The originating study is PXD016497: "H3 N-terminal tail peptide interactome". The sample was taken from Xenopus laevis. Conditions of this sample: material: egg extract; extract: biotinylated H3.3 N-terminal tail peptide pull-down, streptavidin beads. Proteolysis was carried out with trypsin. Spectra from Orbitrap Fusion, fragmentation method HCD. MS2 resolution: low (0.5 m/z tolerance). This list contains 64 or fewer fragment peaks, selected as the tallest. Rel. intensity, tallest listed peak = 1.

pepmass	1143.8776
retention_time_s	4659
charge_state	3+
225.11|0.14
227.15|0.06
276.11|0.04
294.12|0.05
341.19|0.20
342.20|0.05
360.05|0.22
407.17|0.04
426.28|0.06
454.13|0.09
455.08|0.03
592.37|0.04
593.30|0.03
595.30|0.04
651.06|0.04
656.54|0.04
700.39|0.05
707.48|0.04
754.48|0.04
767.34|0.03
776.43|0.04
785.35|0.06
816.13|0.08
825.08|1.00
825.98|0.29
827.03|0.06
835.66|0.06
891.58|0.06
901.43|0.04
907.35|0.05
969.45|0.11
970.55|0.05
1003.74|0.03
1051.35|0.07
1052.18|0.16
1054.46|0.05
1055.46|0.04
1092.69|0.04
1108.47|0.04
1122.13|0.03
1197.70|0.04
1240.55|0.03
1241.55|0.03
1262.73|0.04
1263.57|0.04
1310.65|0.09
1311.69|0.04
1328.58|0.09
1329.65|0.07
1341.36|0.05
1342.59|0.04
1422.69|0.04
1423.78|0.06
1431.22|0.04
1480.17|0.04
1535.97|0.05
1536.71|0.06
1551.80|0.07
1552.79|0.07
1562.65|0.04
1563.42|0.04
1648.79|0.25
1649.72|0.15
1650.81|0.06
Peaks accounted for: [(592.37, "y5"), (707.48, "y6"), (907.35, "y8"), (454.13, "y8++"), (1054.46, "y9"), (1240.55, "y11"), (1551.80, "y14"), (776.43, "y14++"), (1648.79, "y15"), (825.08, "y15++"), (1535.97, "y28++"), (225.11, "b2"), (360.05, "b3"), (901.43, "b8"), (1328.58, "b12"), (891.58, "b16++"), (1310.65, "b12-H2O"), (1536.71, "b14-H2O"), (1122.13, "b21-H2O++"), (1055.46, "y9 isotope"), (1241.55, "y11 isotope"), (1311.69, "b12-H2O isotope"), (1552.79, "y14 isotope"), (1649.72, "y15 isotope")]
Peptide: SHC[Dioxidation]IAEVEKDAIPENLPPLTADFAEDKDVCK
Confidence: 0.40
Other contenders: other [0.60]
Measured neutral mass: 3428.611 Da